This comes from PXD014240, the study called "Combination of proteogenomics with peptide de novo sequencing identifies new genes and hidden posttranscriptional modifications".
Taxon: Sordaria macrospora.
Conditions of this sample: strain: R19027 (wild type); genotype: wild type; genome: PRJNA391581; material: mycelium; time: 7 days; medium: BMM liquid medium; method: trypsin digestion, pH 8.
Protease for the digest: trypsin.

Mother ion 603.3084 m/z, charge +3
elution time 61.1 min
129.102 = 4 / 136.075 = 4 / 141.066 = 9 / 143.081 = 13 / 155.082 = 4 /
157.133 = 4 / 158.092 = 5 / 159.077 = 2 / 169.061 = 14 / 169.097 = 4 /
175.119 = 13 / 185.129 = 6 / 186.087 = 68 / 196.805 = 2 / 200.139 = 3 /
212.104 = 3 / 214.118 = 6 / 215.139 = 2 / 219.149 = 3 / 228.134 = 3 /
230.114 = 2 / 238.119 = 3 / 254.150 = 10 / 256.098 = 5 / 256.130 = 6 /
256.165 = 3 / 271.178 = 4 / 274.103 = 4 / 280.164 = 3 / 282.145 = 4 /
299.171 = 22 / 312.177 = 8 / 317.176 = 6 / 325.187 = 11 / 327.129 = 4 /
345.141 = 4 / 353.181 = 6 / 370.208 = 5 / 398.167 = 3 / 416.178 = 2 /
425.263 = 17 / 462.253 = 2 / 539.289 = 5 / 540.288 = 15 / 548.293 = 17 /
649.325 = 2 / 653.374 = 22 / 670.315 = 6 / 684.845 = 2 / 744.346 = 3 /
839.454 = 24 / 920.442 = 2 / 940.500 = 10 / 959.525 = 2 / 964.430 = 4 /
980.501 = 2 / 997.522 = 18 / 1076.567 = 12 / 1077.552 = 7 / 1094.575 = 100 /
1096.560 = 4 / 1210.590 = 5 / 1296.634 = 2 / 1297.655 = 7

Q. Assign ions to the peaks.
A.
y1 +R	175.12
y2 +H	312.18
y3 +L	425.26
y4 +D	540.29
y5 +L	653.37
y6 +W	839.45
y7 +T	940.50
y8 +G	997.52
y9 +P	1094.58
y11 +SD	1296.63
b2 +AN	186.09
b3 +L	299.17
b4 +A	370.21
y8-NH3	980.50
y9-H2O	1076.57
y9-NH3	1077.55
b2-NH3	169.06
b3-NH3	282.15
b4-NH3	353.18
a2	158.09
a3	271.18
internal AS-H2O	141.07
internal AA	143.08
internal PG	155.08
internal LA-CO	157.13
internal AS	159.08
internal LA	185.13
internal NL-CO	200.14
internal AAS-H2O	212.10
internal AAA	214.12
internal NL	228.13
internal AAS	230.11
internal PGT-H2O	238.12
internal PGT	256.13
internal LAA	256.17
internal ASD	274.10
internal AASD	345.14

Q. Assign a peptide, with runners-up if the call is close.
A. ANLAAASDPGTWLDLHR
Confidence in the match: firm, 99%